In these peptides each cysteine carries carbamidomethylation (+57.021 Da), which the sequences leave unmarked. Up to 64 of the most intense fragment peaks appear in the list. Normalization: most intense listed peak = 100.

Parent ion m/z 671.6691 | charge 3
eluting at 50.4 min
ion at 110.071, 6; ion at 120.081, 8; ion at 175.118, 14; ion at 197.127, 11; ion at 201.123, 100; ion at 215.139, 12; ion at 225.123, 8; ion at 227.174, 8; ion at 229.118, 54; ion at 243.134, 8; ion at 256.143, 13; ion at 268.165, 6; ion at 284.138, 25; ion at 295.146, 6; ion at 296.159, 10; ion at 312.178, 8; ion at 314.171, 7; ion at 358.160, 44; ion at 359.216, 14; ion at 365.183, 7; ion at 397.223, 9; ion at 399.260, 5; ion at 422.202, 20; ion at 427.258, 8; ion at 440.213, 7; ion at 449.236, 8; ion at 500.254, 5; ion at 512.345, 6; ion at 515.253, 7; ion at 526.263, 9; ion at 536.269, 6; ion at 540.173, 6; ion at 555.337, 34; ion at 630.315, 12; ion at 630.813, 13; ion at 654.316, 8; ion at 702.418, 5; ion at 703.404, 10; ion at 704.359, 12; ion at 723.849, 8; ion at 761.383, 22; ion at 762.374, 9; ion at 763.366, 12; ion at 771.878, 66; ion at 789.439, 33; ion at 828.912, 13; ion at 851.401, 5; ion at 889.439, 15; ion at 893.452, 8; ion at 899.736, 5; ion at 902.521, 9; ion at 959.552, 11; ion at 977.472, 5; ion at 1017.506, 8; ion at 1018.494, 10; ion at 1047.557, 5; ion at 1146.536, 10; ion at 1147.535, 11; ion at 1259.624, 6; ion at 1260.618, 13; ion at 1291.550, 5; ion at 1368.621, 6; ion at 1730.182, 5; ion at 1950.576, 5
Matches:
- DLELPWLEQQGPASHHR, confident
Modifications: none; Calculated monoisotopic mass: 2011.9864 Da; Precursor error: -0.5 ppm; Intensity explained: 60%; Backbone bonds with an ion: 13 of 16; Observed mass: 2011.985 Da; Order not shown by the fragments: D1-L2, P5-W6, P12-A13
Identified fragments: 175.12 y1 | 312.18 y2 | 449.24 y3 | 225.12 y3++ | 536.27 y4 | 704.36 y6 | 761.38 y7 | 889.44 y8 | 1017.51 y9 | 1146.54 y10 | 1259.62 y11 | 630.32 y11++ | 771.88 y13++ | 229.12 b2 | 358.16 b3 | 500.25 y9-H2O++ | 763.37 y13-NH3++ | 201.12 a2 | 215.14 LE-CO internal | 243.13 LE internal | 256.14 PW-CO internal | 284.14 PW internal | 397.22 LPW internal | 526.26 ELPW internal | 110.07 imm H | 630.81 y11++ iso1 | 1147.54 y10 iso1

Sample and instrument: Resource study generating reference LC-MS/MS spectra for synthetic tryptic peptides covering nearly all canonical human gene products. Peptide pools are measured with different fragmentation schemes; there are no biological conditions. Conditions of this sample: run type: standard. These are HCD spectra. The sample consists of synthetic peptides.